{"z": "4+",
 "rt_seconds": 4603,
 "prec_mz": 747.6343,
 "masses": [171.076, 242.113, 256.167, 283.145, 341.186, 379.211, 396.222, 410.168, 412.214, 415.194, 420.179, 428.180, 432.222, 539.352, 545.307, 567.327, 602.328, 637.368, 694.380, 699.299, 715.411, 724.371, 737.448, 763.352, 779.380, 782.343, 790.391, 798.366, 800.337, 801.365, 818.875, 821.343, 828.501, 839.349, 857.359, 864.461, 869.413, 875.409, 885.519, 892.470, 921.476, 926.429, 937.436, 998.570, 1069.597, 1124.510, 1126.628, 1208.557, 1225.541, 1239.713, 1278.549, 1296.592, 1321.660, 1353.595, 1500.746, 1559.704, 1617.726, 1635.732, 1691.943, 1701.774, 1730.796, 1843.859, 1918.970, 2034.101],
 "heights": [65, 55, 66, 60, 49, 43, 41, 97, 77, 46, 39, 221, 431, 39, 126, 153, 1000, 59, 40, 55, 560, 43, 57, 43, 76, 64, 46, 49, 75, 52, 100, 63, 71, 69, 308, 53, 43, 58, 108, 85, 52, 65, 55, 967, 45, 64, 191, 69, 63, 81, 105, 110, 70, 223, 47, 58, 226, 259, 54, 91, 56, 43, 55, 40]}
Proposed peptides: {"GPSGEP[+15.9949]GTTGPP[+15.9949]GTAGPQGLLGAP[+15.9949]GILGLP[+15.9949]GSR": "likely"}
Precursor neutral mass: 2986.508 Da
Annotation:
y4	432.222
y5	545.307
y6	602.328
y7	715.411
y8	828.501
y9	885.519
y10	998.570
y11	1069.597
y12	1126.628
y13	1239.713
y18	1691.943
y22	2034.101
b3	242.113
b5	428.180
b8	699.299
b9	800.337
b10	857.359
b14	1225.541
b15	1296.592
b16	1353.595
b19	1635.732
y4-17	415.194
b5-18	410.168
b9-18	782.343
b10-18	839.349
b15-18	1278.549
b19-18	1617.726
b20-18	1730.796
int. P[+15.9949]G	171.076
int. GLP[+15.9949]G	341.186

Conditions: The sample material stems from Rattus norvegicus. Protease for the digest: trypsin. Acquired on impact II.